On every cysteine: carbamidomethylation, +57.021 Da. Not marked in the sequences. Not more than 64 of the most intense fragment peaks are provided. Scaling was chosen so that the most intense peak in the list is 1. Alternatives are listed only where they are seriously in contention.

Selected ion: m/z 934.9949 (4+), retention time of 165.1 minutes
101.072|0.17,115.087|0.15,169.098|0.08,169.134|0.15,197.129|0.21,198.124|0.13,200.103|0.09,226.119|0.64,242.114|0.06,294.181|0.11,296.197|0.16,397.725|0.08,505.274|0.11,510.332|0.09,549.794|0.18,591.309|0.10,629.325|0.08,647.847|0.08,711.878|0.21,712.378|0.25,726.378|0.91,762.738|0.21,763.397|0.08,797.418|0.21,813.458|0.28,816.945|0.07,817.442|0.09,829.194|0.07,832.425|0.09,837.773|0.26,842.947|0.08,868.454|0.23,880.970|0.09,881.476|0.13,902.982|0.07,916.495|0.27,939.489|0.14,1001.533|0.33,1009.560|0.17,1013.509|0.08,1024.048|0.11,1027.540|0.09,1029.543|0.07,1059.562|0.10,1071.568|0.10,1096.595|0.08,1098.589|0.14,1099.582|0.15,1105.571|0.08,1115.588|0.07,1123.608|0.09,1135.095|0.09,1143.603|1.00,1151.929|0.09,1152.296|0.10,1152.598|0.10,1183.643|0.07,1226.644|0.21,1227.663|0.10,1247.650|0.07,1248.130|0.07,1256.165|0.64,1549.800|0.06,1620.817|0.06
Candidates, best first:
* PVVLTSGTGSQAQPQPAANQALAAGTHSSPVPGSIGVAGR [probable]
Mods: none
Chemical formula: C159H262N50O54
Mass error: +5.7 ppm
Matched intensity: 53%
Protein: Pumilio homolog 1 (PUM1, Q14671)
Species: Homo sapiens
Observed mass: 3735.950 Da
Order not shown by the fragments: P1-V2, L4-T5, S6-Q11, P14-Q15, P16-A17, N19-Q20, A21-L22, A24-H27, P30-V31, P32-R40
Peak annotations:
Imm-Q	101.07
int PA	169.10
a2	169.13
b2	197.13
int QP-CO	198.12
int QA	200.10
int QP	226.12
int PGS	242.11
int PVP	294.18
b3	296.20
b5	510.33
y25^3+	762.74
y9	813.46
y27^3+	837.77
b10-H2O	881.48
y20^2+	902.98
y11	1009.56
y22^2+	1024.05
b11	1027.54
y23^2+	1059.56
y12	1096.60
b12	1098.59
y25-NH3^2+	1135.10
y25^2+	1143.60
y13	1183.64
b13	1226.64
y27-NH3^2+	1247.65
y27^2+	1256.17
y17	1549.80
y18	1620.82

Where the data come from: Source organism: Homo sapiens. Conditions of this sample: material: cell line; strain: IGROV1CP. Fragmentation was done with HCD.